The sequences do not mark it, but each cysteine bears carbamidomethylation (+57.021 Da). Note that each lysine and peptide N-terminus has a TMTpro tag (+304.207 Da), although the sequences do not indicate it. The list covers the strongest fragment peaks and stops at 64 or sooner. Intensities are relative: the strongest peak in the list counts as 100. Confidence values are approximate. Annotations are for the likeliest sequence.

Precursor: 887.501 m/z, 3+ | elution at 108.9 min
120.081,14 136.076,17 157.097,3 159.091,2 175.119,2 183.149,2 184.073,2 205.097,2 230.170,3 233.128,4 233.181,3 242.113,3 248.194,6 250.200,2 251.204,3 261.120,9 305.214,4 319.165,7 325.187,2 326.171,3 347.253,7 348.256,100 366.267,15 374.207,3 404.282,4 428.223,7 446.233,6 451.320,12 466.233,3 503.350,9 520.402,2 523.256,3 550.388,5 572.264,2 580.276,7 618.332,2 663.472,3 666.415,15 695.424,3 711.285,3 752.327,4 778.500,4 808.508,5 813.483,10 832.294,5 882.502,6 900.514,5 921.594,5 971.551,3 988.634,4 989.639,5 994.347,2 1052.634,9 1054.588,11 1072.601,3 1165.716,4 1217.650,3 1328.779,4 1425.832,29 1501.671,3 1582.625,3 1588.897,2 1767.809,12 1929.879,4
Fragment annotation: 175.119 (y1); 695.424 (y5); 808.508 (y6); 921.594 (y7); 1052.634 (y8); 1165.716 (y9); 1328.779 (y10); 1425.832 (y11); 1588.897 (y12); 404.282 (b1); 503.350 (b2); 666.415 (b3); 813.483 (b4); 900.514 (b5); 971.551 (b6); 1072.601 (b7); 882.502 (b5-H2O); 1054.588 (b7-H2O); 1217.650 (b8-H2O); 374.207 (PYI internal); 618.332 (PYIML internal); 120.081 (imm. F); 136.076 (imm. Y); 305.214 (whole tag)
Call: VVYFSATYPYIMLIILFFR
Match confidence: near certain, 99%
Modified residues: only the fixed ones
Intensity explained: 38%
Bond coverage: 15 of 18
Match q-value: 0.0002
Protein match: Sodium- and chloride-dependent GABA transporter 1 (Slc6a1, P23978)
Protein positions: 239-257
Organism: Rattus norvegicus
Order taken from the database: I15-F18

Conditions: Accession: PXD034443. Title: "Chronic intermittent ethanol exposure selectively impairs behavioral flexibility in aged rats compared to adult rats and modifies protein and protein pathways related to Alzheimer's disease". Source species: Rattus norvegicus. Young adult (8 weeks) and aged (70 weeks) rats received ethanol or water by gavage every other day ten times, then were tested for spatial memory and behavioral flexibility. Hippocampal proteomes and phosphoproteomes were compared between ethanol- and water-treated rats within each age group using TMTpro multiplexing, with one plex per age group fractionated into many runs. The sample: material: hippocampus; time: aged (70 weeks old at start); tmt mix: ethanol gavage and water gavage rats; fraction: 22. Protease used: trypsin. The data come from Q Exactive HF.